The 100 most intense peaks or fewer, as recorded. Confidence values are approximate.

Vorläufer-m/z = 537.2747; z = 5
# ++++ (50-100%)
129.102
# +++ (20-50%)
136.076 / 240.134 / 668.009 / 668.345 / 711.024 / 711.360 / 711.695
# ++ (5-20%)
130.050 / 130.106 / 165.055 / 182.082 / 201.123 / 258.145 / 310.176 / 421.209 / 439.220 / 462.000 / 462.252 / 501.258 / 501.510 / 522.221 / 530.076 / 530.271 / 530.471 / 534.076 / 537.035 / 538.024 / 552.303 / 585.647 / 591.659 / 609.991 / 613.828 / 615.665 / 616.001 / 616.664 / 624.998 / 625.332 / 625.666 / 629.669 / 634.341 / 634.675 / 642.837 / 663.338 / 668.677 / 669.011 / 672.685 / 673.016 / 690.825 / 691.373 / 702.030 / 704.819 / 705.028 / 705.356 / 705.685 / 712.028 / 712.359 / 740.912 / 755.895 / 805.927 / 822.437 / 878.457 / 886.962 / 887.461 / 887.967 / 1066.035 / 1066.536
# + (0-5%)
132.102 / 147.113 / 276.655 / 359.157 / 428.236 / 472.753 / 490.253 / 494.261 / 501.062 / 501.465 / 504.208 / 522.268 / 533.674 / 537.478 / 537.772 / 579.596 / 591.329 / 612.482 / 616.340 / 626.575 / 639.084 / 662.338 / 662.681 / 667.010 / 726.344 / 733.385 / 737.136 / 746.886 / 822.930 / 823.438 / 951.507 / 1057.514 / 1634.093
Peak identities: 182.082 -> y1 +Y; 310.176 -> y2 +K; 439.220 -> y3 +E; 552.303 -> y4 +I; 276.655 -> y4++; 359.157 -> b3 +DDK; 522.221 -> b4 +Y; 634.341 -> b10++; 624.998 -> b15+++; 668.009 -> b16+++ +E; 1066.035 -> b17++ +E; 711.024 -> b17+++; 421.209 -> y3-H2O; 663.338 -> y5-H2O; 504.208 -> b4-H2O; 1057.514 -> b17-NH3++; 533.674 -> parent-H2O^5; 136.076 -> imm. Y; 625.332 -> b15+++ iso1; 625.666 -> b15+++ iso2; 668.345 -> b16+++ iso1; 668.677 -> b16+++ iso2; 669.011 -> b16+++ iso3; 711.360 -> b17+++ iso1; 711.695 -> b17+++ iso2; 712.028 -> b17+++ iso3; 1066.536 -> b17++ iso1
Candidate: DDKYVKAYKRRAQSYEEIEKY
How sure: 90%
Modifications: none; Bond coverage: 9 of 20; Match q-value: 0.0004; Measured neutral mass: 2681.337 Da

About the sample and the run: The sample originates from Trichoplusia ni. Sample details: strain: High Five cells; material: purified recombinant human UBR4/KCMF1/CALM1 complex with copurified insect proteins; extract: HisTrap affinity and size-exclusion purification. Peptides were produced with Asp-N as the protease. Instrument and fragmentation method: Orbitrap Exploris 480, HCD.